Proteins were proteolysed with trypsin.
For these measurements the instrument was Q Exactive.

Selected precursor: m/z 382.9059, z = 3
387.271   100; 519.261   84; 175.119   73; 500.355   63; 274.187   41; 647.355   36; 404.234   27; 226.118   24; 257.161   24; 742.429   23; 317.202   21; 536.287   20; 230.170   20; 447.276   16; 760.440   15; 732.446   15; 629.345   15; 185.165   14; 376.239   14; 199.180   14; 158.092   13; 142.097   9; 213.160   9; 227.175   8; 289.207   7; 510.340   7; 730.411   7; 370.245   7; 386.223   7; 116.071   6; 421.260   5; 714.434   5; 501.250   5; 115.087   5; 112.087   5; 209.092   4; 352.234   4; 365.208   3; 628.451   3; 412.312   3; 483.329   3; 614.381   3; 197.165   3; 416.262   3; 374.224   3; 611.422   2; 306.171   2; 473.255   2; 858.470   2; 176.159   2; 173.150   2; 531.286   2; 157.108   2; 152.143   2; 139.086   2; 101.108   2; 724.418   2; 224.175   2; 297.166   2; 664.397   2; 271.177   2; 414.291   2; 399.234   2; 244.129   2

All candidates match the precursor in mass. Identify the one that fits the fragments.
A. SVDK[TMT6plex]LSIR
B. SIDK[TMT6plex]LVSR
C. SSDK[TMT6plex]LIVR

Select C (SSDK[TMT6plex]LIVR). Matched fragment ions of the b and y series: 1 for A, 1 for B and 6 for C.

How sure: highly likely
Peak identities: 175.119 = y1, 274.187 = y2, 387.271 = y3, 500.355 = y4, 647.355 = b4, 760.440 = b5, 157.108 = y1-H2O, 158.092 = y1-NH3, 257.161 = y2-NH3, 370.245 = y3-NH3, 483.329 = y4-NH3, 629.345 = b4-H2O, 742.429 = b5-H2O, 732.446 = a5, 185.165 = int(IV-CO), 199.180 = int(LI-CO), 213.160 = int(IV), 227.175 = int(LI), 112.087 = immonium R-NH3, 230.170 = tag ion